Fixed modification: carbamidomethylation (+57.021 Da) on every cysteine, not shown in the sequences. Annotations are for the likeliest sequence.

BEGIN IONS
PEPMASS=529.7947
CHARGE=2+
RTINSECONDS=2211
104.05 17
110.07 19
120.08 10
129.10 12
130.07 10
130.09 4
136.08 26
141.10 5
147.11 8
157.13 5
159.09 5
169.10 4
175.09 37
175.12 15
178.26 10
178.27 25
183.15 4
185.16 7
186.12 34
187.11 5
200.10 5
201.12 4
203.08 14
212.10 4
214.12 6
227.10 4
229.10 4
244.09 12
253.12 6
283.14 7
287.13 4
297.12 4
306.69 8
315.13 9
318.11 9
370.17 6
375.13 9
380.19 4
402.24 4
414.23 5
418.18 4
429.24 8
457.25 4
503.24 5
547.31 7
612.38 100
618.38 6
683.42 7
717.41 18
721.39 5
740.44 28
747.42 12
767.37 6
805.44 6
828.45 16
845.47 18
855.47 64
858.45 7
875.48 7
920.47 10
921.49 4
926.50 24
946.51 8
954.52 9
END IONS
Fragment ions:
147.11 y1
547.31 y5
717.41 y7
845.47 y8
214.12 b2
129.10 y1-H2O
130.09 y1-NH3
828.45 y8-NH3
414.23 y8-H2O++
186.12 a2
Peptide call: NVQGILEASK 0.90
PTMs: none
Molecular formula: C45H79N13O16
Calculated mass: 1057.5768 Da
Mass error: -1.8 ppm
Explained intensity: 16%
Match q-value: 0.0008
Stretches of unproven order: N1-V2, G4-I5, L6-S9
Likely also present: MADGAPLAGVR [z=2] - y1 175.12, b2 203.08, b3 318.11, b4 375.13, y4 402.24, y6 612.38, y7 683.42, y8 740.44, y9 855.47, y10 926.50

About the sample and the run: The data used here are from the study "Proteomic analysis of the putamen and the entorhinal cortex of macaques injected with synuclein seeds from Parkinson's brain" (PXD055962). Recorded for this sample: organism: Papio (baboon). Digested with trypsin. Precursors were fragmented using HCD; instrument: Orbitrap Fusion Lumos.